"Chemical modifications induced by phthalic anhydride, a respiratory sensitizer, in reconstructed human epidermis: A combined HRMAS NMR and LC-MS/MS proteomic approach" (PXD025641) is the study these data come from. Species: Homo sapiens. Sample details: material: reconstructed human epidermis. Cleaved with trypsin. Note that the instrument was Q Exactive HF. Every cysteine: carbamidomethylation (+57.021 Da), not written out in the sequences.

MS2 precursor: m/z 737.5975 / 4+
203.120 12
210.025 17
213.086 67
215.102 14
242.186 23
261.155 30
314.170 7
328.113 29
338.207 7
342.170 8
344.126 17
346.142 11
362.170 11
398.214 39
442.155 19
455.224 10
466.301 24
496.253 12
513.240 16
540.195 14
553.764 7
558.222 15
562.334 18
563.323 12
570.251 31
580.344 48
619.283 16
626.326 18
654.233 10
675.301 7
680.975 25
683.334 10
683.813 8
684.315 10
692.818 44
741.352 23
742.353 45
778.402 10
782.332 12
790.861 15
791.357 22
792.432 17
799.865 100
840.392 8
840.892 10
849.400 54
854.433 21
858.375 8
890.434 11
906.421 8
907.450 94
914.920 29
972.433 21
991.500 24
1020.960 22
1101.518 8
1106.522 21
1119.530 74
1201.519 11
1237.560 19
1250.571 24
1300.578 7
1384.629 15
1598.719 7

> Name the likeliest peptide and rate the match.
(pyro)-QILKNPDDPDMVDVFMDHLDIDHNK (99%)

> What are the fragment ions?
ion	m/z
y2 +NK	261.16
y3 +H	398.21
y4 +D	513.24
y5 +I	626.33
y6 +D	741.35
y7 +L	854.43
y8 +H	991.50
y8^2+	496.25
y9 +D	1106.52
y9^2+	553.76
y10 +M	1237.56
y10^2+	619.28
y11 +F	1384.63
y11^2+	692.82
y12^2+ +V	742.35
y13 +D	1598.72
y13^2+	799.87
y14^2+ +V	849.40
y15^2+ +M	914.92
y16^2+ +D	972.43
y17^2+ +P	1020.96
y17^3+	680.98
b3 +(pyro)-QIL	338.21
b4 +K	466.30
b5 +N	580.34
b8 +PDD	907.45
b10 +PD	1119.53
b11 +M	1250.57
y6-H2O^2+	362.17
y11-H2O^2+	683.81
y13-H2O^2+	790.86
y13-NH3^2+	791.36
y14-H2O^2+	840.39
y14-NH3^2+	840.89
b5-H2O	562.33
b5-NH3	563.32
b10-H2O	1101.52
PD internal	213.09
VD internal	215.10
LK internal	242.19
VDV internal	314.17
PDD internal	328.11
PDM internal	344.13
DMV internal	346.14
NPDD internal	442.16
KNPD internal	455.22
PDDPD internal	540.20
PDMVD internal	558.22
y11-H2O^2+ isotope	684.32

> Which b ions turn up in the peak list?
b3, b4, b5, b8, b10 and b11.

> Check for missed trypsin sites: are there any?
Uncut after K4; total 1.

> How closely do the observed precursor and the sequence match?
Theoretical m/z 737.5955; mass error +2.7 ppm.